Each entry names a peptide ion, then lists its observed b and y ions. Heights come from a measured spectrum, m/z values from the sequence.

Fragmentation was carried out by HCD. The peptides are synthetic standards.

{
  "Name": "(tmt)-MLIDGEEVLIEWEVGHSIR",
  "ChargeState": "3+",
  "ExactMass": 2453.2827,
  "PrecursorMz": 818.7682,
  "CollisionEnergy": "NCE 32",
  "mz": [175.119,288.203,375.235,474.295,492.257,512.294,556.778,569.315,587.379,613.320,668.384,669.862,702.406,759.427,797.426,888.470,983.506,1017.512,1112.548,1116.581,1225.632,1229.665,1338.716,1471.792],
  "I": [12,6,18,10,24,11,7,45,31,17,38,7,33,20,55,33,66,100,68,61,46,32,14,9],
  "label": ["y1","y2","y3","b2","y8^2","y4","y9^2","y5","b3","y10^2","y6","y11^2","b4","b5","y7","b6","y8","b7","y9","b8","y10","b9","y11","b11"]
}

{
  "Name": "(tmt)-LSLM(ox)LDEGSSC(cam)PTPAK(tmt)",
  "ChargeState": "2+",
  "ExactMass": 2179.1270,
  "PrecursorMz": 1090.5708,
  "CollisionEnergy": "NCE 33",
  "mz": [343.254,376.276,430.286,447.313,543.370,544.366,645.413,690.406,742.466,803.490,902.497,918.517,989.529,1047.559,1076.561,1133.582,1262.625,1377.652,1438.676,1490.736],
  "I": [30,77,26,2,28,100,5,12,44,5,12,12,9,5,5,12,12,5,5,5],
  "label": ["b1","y1","b2","y2","b3","y3","y4","b4","y5","b5","y6","b6","y7","b7","y8","y9","y10","y11","b11","y12"]
}

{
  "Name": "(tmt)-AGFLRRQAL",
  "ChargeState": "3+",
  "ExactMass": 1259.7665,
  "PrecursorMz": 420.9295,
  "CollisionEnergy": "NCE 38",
  "mz": [120.081,132.102,203.139,301.207,358.229,387.745,465.795,480.791,487.299,505.297,618.381,774.482],
  "I": [66,31,10,14,100,18,57,14,15,88,12,4],
  "label": ["immonium F","y1","y2","b1","b2","b5^2","b6^2","y8^2","y4","b3","b4","b5"]
}

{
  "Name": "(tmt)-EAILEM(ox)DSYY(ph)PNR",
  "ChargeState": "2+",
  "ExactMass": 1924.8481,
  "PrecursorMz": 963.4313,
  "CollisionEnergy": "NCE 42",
  "mz": [175.119,289.162,359.213,386.215,430.250,543.334,629.244,656.418,785.461,792.308,879.340,994.367],
  "I": [40,4,80,38,100,80,8,42,33,8,45,6],
  "label": ["y1","y2","b1","y3","b2","b3","y4","b4","b5","y5","y6","y7"]
}

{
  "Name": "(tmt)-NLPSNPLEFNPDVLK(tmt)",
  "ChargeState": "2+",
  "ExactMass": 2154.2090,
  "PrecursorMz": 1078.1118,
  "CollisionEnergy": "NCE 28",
  "mz": [344.213,376.276,457.297,489.360,554.350,588.428,641.382,700.903,755.425,800.508,849.967,852.478,906.509,914.551,965.562,1061.619,1094.604,1190.662,1241.673,1303.746,1355.716,1400.799,1514.842,1567.795,1666.864,1698.926,1779.948],
  "I": [64,52,100,24,4,52,12,4,60,72,8,4,4,28,16,32,28,16,16,4,28,48,4,12,4,40,4],
  "label": ["b1","y1","b2","y2","b3","y3","b4","y10^2","b5","y5","y13^2","b6","y14^2","y6","b7","y7","b8","y8","b9","y9","b10","y10","y11","b12","b13","y13","b14"]
}

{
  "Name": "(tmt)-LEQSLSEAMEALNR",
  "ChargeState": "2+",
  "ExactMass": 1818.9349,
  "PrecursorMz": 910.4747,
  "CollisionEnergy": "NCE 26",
  "mz": [175.119,289.162,343.254,402.246,472.297,473.283,600.355,602.326,687.387,733.366,800.472,804.403,887.504],
  "I": [63,12,94,10,100,94,50,12,44,14,48,55,28],
  "label": ["y1","y2","b1","y3","b2","y4","b3","y5","b4","y6","b5","y7","b6"]
}

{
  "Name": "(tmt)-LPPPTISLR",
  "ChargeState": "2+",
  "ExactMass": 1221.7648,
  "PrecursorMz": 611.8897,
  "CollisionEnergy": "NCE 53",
  "mz": [175.119,288.203,295.187,343.254,343.713,375.235,392.240,440.307,488.319,589.367,686.420,735.460,783.472,880.525],
  "I": [68,13,3,100,5,7,5,13,14,15,32,3,18,15],
  "label": ["y1","y2","y5^2","b1","y6^2","y3","y7^2","b2","y4","y5","y6","b5","y7","y8"]
}

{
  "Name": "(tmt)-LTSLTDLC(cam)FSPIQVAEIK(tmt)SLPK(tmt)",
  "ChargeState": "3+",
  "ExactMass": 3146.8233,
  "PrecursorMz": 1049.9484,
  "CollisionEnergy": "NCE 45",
  "mz": [343.254,376.276,444.302,473.328,515.855,531.334,572.397,586.413,644.418,672.437,673.445,745.466,860.493,973.577,1030.703,1133.607,1252.714,1280.676,1343.866,1367.708],
  "I": [37,41,20,54,5,30,4,5,21,6,8,13,100,26,9,17,5,5,4,7],
  "label": ["b1","y1","b2","y2","y5^2","b3","y6^2","y3","b4","y8^2","y4","b5","b6","b7","y5","b8","y18^2","b9","y8","b10"]
}

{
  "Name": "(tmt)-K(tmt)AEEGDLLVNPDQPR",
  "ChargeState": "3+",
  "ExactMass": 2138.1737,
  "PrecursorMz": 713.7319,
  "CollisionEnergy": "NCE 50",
  "mz": [175.119,272.172,294.218,329.736,394.258,400.230,458.779,487.290,515.257,544.803,587.428,601.345,612.310,657.887,658.465,726.353,787.508,825.421,916.550,973.572,1088.599,1201.683],
  "I": [40,21,9,4,11,30,7,10,3,100,9,7,7,2,3,4,4,3,1,2,17,1],
  "label": ["y1","y2","b1^2","b2^2","b3^2","y3","b4^2","b5^2","y4","b6^2","b1","b7^2","y5","b8^2","b2","y6","b3","y7","b4","b5","b6","b7"]
}

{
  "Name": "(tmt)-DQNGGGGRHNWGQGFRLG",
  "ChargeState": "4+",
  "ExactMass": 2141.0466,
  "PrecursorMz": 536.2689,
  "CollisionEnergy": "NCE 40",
  "mz": [189.123,345.197,370.186,470.227,473.256,486.246,492.293,549.314,554.776,587.299,611.797,644.320,677.373,704.837,721.363,733.348,734.394,749.874,778.385,815.385,920.474,1034.517,1171.576],
  "I": [8,100,3,3,95,29,18,79,21,13,26,8,31,5,13,5,69,19,18,6,12,5,5],
  "label": ["y2","b1","b9^3","b11^3","b2","b8^2","y4","y5","b9^2","b3","b10^2","b4","y6","b11^2","y13^2","b12^2","y7","y14^2","y15^2","b7","y8","y9","y10"]
}

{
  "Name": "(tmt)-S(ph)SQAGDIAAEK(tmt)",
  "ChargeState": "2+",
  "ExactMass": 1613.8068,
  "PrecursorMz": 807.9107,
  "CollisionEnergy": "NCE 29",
  "mz": [376.276,397.169,505.318,576.355,612.259,647.393,683.296,760.477,855.345,875.504,932.525,968.429,1003.562,1039.466,1110.503,1218.653,1239.546],
  "I": [100,48,33,44,18,59,24,100,53,13,41,15,38,8,12,38,11],
  "label": ["y1","b1","y2","y3","b3","y4","b4","y5","b6","y6","y7","b7","y8","b8","b9","y10","b10"]
}